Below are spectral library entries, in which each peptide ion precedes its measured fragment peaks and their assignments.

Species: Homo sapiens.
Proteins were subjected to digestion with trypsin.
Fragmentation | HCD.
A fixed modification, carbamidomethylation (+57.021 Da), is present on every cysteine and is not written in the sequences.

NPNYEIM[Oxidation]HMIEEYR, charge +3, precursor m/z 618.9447
110.072 : 329 = Imm-H
136.076 : 178 = Imm-Y
175.119 : 157 = y1
184.108 : 122 = a2
195.077 : 302 = b2-NH3
212.103 : 339 = b2
292.093 : 241
309.119 : 152 = b3-NH3
338.183 : 656 = y2
385.151 : 179
413.145 : 107
467.225 : 168 = y3
489.230 : 300 = y7^2
491.193 : 147
530.752 : 123
542.190 : 120
562.747 : 260 = y8^2
580.930 : 279 = y13^3
581.264 : 390 = y13^3 iso1
586.263 : 297
587.291 : 143
596.267 : 611 = y4
607.594 : 245
642.807 : 106
651.810 : 99 = y10-CH4SO^2
652.311 : 106 = y10-CH4SO^2 iso1
674.805 : 168 = y10-H2O^2
675.307 : 169 = y10-H2O^2 iso1
683.809 : 152 = y10^2
684.312 : 205 = y10^2 iso1
709.352 : 999 = y5
733.342 : 246 = y11-CH4SO^2
765.339 : 315 = y11^2
765.843 : 381 = y11^2 iso1
790.364 : 119 = y12-CH4SO^2
814.359 : 111
822.359 : 175 = y12^2
840.392 : 627 = y6
977.453 : 385 = y7
1060.490 : 116 = y8-CH4SO
Confidence: 0.99

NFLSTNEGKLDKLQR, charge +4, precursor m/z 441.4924
102.055 : 119 = Imm-E
110.072 : 330
116.071 : 136
120.081 : 999 = Imm-F
129.102 : 671
130.065 : 153
130.086 : 116
136.076 : 177
143.081 : 84
147.113 : 166
158.092 : 94 = y1-NH3
159.077 : 68
159.113 : 123
161.092 : 74 = int(ST-CO)
173.128 : 241 = int(LS-CO)
175.087 : 93
175.119 : 455 = y1
183.113 : 75 = int(LS-H2O)
186.123 : 69 = int(GK)
189.088 : 63 = int(ST)
201.123 : 159 = int(LS)
217.098 : 98
231.113 : 105
234.123 : 271 = a2
246.156 : 216
252.169 : 57
271.146 : 59
303.177 : 106 = y2
416.259 : 121 = y3
479.299 : 108 = y8^2
526.304 : 57
535.312 : 56
544.358 : 190 = y4
600.840 : 92 = y10^2
659.384 : 153 = y5
664.378 : 67
694.877 : 79 = y12^2
772.466 : 153 = y6
775.405 : 60
957.584 : 81 = y8
Confidence: 0.99